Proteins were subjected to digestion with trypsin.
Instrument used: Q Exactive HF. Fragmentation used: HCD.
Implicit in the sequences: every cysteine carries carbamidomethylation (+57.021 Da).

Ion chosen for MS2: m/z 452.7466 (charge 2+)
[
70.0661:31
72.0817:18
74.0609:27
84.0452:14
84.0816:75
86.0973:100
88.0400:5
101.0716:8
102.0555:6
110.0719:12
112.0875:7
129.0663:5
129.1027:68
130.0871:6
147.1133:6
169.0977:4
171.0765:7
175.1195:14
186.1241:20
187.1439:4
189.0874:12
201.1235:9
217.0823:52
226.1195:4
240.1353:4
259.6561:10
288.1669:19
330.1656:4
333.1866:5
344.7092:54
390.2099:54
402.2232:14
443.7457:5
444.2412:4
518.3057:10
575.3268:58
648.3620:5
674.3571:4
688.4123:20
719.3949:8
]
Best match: TDLGKGASR
P(correct): 99%
Formula: C36H65N13O14
Calculated mass: 903.4774 Da
Error: +1.4 ppm
Share of listed intensity explained: 73%
Bond coverage: 7 of 8
Observed mass: 903.479 Da
Marked peaks:
m/z 74.0609: a1+
m/z 84.0816: imm K-NH3
m/z 86.0973: imm L/I
m/z 88.0400: imm D
m/z 101.0716: internal-GA-CO
m/z 112.0875: imm R-NH3
m/z 129.0663: internal-GA
m/z 175.1195: y1+
m/z 186.1241: internal-GK
m/z 189.0874: a2+
m/z 217.0823: b2+
m/z 259.6561: y5++
m/z 288.1669: y6++
m/z 330.1656: b3+
m/z 333.1866: y3+
m/z 344.7092: y7++
m/z 390.2099: y4+
m/z 402.2232: y8++
m/z 443.7457: prec-H2O++
m/z 518.3057: y5+
m/z 575.3268: y6+
m/z 688.4123: y7+